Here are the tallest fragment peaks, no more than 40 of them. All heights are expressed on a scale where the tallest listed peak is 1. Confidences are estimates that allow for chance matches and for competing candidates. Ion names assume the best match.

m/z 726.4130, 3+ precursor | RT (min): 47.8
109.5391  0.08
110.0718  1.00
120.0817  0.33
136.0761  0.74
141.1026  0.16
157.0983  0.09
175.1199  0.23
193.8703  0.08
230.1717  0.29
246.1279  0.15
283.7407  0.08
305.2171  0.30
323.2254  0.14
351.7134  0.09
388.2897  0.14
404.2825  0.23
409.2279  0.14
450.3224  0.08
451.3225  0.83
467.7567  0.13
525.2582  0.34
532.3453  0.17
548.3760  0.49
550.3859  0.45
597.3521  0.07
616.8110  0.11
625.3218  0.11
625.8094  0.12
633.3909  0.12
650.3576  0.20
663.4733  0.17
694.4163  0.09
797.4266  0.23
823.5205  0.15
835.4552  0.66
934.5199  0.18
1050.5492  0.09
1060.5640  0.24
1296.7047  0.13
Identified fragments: {"451.3225": "y1+", "136.0761": "imm(Y)", "835.4552": "b5+", "550.3859": "y2+", "305.2171": "cleaved tag", "1060.5640": "b8-H2O+", "404.2825": "b1+", "934.5199": "b6+", "532.3453": "b2+", "663.4733": "y3+", "633.3909": "b3+", "157.0983": "int. VG"}
Call: [TMTpro]-VQTSDVGSYIC[Carbamidomethyl]LVK[TMTpro] (prob. 0.99)
Modifications: a TMTpro tag on the N-terminus, carbamidomethylation on C11 and a TMTpro tag on K14 | Theoretical neutral mass: 2176.2059 Da | Precursor mass error: +5.2 ppm | Bonds covered: 8 of 13 | Protein match: Contactin-5 (Cntn5, P68500) | Organism: Mus musculus | Neutral mass: 2176.217 Da | Residues whose order the peaks leave open: S4-D5, G7-C11

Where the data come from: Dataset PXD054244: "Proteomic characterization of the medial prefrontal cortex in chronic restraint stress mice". The sample analysed here came from Mus musculus. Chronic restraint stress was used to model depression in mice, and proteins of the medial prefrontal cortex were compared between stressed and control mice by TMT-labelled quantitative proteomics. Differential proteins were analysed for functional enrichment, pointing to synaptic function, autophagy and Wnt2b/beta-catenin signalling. The peptides come from proteins digested with trypsin. The mass spectrometer was Orbitrap Fusion Lumos.